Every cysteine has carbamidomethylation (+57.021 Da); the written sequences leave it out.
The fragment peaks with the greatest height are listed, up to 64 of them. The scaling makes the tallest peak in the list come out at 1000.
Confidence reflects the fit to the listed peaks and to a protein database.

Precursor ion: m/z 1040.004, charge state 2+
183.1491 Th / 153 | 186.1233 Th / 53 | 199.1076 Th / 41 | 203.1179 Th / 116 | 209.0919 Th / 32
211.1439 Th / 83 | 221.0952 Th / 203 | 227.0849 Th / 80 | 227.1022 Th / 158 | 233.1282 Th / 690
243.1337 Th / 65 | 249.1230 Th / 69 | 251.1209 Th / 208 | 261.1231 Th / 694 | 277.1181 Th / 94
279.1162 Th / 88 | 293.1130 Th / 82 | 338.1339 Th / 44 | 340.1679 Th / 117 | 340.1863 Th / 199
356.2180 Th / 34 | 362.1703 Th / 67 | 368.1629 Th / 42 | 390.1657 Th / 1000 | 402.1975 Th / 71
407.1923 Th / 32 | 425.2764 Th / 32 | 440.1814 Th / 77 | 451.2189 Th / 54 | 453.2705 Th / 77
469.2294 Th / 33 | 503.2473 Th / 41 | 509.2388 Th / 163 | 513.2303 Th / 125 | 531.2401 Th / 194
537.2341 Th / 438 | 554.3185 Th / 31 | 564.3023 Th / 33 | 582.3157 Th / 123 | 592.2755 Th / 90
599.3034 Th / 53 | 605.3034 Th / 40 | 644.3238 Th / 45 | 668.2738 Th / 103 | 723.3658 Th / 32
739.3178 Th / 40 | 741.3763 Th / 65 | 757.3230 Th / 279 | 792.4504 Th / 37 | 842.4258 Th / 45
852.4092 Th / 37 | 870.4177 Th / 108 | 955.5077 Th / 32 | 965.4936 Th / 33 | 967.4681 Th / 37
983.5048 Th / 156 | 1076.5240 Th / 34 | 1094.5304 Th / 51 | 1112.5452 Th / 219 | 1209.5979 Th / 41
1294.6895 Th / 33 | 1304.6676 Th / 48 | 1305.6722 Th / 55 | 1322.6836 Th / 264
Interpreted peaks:
221.0952  y2+ +MA
368.1629  y3+ +F
757.3230  y6+ +PYE
402.1975  b4+
531.2401  b5+ +E
741.3763  b7+ +PL
870.4177  b8+ +E
983.5048  b9+ +L
1112.5452  b10+ +E
1209.5979  b11+ +P
605.3034  b11++
1322.6836  b12+ +I
739.3178  y6-H2O+
513.2303  b5-H2O+
723.3658  b7-H2O+
852.4092  b8-H2O+
965.4936  b9-H2O+
1094.5304  b10-H2O+
1304.6676  b12-H2O+
503.2473  a5+
842.4258  a8+
955.5077  a9+
1294.6895  a12+
340.1863  EPL internal
356.2180  LEL internal
390.1657  PYE internal
440.1814  YEF internal
453.2705  PLEL internal
469.2294  EPLE internal
537.2341  PYEF internal
582.3157  PLELE internal
668.2738  PYEFM internal
1305.6722  b12-H2O+ M+1
Ranked matches:
- TN(deam)GKEPLELEPIPYEFMA (confidence 0.70)
Observed mass: 2077.993 Da

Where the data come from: The study covers Escherichia coli and Homo sapiens. Recorded for this sample: strain: A549; material: cells; treatment: 4% formaldehyde fixation + 0.1% Triton X-100 permeabilization; dose: 1 mM labeling reagent; time: 30 min labeling; medium: Ham's F-12K with 10% FBS. The digesting enzyme was trypsin. Fragment spectra were generated by HCD and measured on Orbitrap Eclipse.